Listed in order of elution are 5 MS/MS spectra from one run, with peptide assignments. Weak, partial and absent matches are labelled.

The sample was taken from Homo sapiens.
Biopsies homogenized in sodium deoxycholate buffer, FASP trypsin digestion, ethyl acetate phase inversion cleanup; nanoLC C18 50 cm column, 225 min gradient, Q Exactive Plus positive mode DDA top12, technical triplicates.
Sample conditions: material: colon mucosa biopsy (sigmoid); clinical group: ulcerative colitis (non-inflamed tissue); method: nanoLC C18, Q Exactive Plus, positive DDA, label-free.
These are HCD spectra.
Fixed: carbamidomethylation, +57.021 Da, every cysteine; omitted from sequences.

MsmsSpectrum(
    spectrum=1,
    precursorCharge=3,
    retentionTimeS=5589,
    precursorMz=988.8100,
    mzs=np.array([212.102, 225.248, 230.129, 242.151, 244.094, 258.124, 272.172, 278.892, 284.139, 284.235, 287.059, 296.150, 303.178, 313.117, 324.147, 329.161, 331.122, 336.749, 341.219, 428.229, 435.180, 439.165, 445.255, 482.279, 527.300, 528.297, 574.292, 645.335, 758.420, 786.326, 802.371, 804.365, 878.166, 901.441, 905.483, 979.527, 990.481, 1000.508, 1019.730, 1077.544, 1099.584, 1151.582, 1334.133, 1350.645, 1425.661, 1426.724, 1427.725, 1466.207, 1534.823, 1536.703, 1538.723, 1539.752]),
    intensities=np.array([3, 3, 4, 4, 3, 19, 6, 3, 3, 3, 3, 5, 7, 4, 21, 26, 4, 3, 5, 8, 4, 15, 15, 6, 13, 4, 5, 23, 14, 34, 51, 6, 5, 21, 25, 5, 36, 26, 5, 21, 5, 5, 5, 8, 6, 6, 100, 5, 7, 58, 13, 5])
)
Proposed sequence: [Acetyl]-VCLVLSVVGTAWTADSGEGDFLAEGGGVR
Conf.: fairly confident
Elemental formula: C129H202N34O44S; Precursor error: -8.5 ppm; Bonds covered: 8 of 28; From protein: Fibrinogen alpha chain (FGA, P02671); Organism: Homo sapiens; Precursor neutral mass: 2963.408 Da; Order not shown by the fragments: V1-T13, A14-D15, S16-E18, G19-D20, G25-R29
Marked peaks:
y16 1536.703
y9 905.483
y7 645.335
y11 1077.544
y5 445.255
y8 758.420
y5-NH3 428.229
y14 1350.645
y6 574.292
internal GEG 244.094

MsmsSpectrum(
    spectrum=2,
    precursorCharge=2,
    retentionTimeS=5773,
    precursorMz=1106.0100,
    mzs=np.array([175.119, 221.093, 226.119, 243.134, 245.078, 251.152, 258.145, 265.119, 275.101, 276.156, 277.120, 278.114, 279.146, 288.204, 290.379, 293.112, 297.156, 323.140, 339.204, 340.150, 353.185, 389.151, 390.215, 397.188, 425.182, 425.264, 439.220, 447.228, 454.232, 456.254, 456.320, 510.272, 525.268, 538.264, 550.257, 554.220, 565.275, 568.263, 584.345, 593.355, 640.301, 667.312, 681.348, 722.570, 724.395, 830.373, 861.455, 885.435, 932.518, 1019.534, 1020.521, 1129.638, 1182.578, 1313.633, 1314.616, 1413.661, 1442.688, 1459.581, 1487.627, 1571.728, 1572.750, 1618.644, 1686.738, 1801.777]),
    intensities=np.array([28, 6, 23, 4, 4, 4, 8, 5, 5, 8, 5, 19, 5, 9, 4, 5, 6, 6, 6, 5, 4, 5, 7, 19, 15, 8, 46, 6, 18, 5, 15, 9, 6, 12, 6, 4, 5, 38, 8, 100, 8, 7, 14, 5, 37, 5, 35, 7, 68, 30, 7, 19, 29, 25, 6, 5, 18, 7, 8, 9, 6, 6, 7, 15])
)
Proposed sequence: APQLDDEEMYSAHMPAHLR
Conf.: confident
Elemental formula: C94H143N27O31S2; Precursor error: +7.7 ppm; Bonds covered: 14 of 18; From protein: Marginal zone B- and B1-cell-specific protein (MZB1, Q8WU39); Organism: Homo sapiens; Precursor neutral mass: 2210.005 Da; Order not shown by the fragments: A1-Q3, S11-A12, P15-A16
Marked peaks:
y5 593.355
y6 724.395
y7 861.455
y9 1019.534
y10 1182.578
y1 175.119
y11 1313.633
internal PQ 226.119
internal PQLD 454.232
y12 1442.688
y15 1801.777
y9^2 510.272
y13 1571.728
y2 288.204
b13 1487.627
y3 425.264
b6 640.301
y14 1686.738
b14 1618.644
b5 525.268
internal PQL 339.204
b3 297.156
b3-H2O 279.146
internal HL 251.152
internal DE 245.078

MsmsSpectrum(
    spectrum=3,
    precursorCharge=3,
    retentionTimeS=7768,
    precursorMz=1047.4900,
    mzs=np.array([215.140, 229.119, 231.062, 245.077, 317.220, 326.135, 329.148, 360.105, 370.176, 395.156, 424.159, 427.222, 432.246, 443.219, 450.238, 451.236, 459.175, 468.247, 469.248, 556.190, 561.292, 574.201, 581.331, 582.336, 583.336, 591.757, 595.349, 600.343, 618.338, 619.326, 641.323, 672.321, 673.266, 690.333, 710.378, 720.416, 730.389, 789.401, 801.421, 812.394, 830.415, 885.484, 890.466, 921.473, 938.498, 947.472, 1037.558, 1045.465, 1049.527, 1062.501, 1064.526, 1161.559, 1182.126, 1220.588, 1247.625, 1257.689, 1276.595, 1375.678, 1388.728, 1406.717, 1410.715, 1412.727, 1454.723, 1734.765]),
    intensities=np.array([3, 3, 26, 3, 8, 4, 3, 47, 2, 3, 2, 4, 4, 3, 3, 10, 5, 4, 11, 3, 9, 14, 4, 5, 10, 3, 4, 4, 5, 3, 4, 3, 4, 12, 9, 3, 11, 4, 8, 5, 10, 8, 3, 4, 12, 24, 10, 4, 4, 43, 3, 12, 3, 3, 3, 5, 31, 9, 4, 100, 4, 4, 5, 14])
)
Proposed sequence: [Acetyl]-CCVLLTFGSVRADDEVDVDGTVEEDLGK
Conf.: fairly confident
Elemental formula: C131H210N34O51S2; Precursor error: +5.0 ppm; Bonds covered: 11 of 27; From protein: Endoplasmin (HSP90B1, P14625); Organism: Homo sapiens; Precursor neutral mass: 3139.448 Da; Order not shown by the fragments: C1-A12, D13-E15, G20-T21, L26-K28
Marked peaks:
internal DDE 360.105
y10 1062.501
y12 1276.595
internal DD 231.062
y9 947.472
y16 1734.765
y11 1161.559
y6 690.333
y13 1375.678
y5 561.292
y3 317.220
internal DDEV 459.175
y7 789.401
y10-NH3 1045.465
y4 432.246
internal EV 229.119
y6-H2O 672.321
internal DE 245.077
internal EVDV 443.219
internal LT 215.140

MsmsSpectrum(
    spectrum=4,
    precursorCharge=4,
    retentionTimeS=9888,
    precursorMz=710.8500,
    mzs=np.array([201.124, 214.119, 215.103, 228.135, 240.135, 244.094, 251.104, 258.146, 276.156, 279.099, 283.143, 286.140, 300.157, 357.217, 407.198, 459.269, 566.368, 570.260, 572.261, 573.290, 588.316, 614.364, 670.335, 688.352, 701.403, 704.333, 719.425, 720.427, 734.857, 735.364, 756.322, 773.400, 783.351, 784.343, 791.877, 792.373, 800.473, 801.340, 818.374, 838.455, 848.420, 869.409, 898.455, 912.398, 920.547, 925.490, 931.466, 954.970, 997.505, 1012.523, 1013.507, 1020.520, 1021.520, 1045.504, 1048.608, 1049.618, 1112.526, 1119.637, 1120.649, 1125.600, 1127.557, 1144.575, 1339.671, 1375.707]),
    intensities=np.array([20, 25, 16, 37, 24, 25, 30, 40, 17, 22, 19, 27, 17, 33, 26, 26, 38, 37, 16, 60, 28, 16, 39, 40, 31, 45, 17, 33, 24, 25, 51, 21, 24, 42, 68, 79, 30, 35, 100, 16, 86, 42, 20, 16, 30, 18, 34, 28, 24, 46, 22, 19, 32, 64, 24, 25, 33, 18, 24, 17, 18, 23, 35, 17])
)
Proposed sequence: KEVTDMNLNVINEGGIDKLGEYMEK as its M+1 isotope
Conf.: tentative
Not ruled out: KEVTDMNLNVIN[Deamidated]EGGIDKLGEYMEK [doubtful]
From protein: Protein Niban 2 (NIBAN2, Q96TA1); Organism: Homo sapiens; Precursor neutral mass: 2839.371 Da (M+1 peak)
Marked peaks for the first candidate:
b7 818.374
y15^2 848.420
y14^2+i 792.373
y14^2 791.877
b9 1045.504
b5 573.290
y6 756.322
b6 704.333
y7 869.409
b2 258.146
y12^2 670.335
internal NL 228.135
y4 570.260
b7-NH3 801.340
y12 1339.671
b8 931.466
b3 357.217
y9 1112.526
y17^2 954.970
internal GID 286.140
y3 407.198
internal NE 244.094
y13^2+i 735.364
internal NV 214.119
y13^2 734.857
y8 997.505
b2-H2O 240.135
b10 1144.575
internal VT 201.124
b10-NH3 1127.557
y2 276.156
internal LGE 300.157

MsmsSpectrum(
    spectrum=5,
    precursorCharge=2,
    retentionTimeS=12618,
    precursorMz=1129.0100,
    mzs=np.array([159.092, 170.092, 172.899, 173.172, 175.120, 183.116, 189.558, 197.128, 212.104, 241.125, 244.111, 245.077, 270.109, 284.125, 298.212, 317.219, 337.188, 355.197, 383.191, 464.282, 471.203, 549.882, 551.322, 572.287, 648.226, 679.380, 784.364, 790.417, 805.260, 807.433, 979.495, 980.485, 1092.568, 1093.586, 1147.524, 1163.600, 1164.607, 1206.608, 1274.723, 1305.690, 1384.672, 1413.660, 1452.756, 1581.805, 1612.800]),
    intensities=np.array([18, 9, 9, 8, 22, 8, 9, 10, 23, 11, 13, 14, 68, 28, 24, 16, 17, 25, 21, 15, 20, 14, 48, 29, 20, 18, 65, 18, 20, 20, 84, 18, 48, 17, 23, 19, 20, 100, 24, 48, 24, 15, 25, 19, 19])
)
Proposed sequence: SDDDGWQ[Deamidated]FVNLGDQQSFGIK
Conf.: confident
Elemental formula: C99H141N25O36; Precursor error: +3.7 ppm; Bonds covered: 11 of 19; From protein: Ran-binding protein 6 (RANBP6, O60518); Organism: Homo sapiens; Precursor neutral mass: 2256.005 Da; Order not shown by the fragments: S1-W6, G12-D13, G18-K20
Marked peaks:
y11 1206.608
y9 979.495
y10 1092.568
y5 551.322
y12 1305.690
y13 1452.756
y7 807.433
b7 805.260
y14 1581.805
y7-NH3 790.417
y6 679.380
Imm-W 159.092
y3 317.219
y4 464.282
internal GW 244.111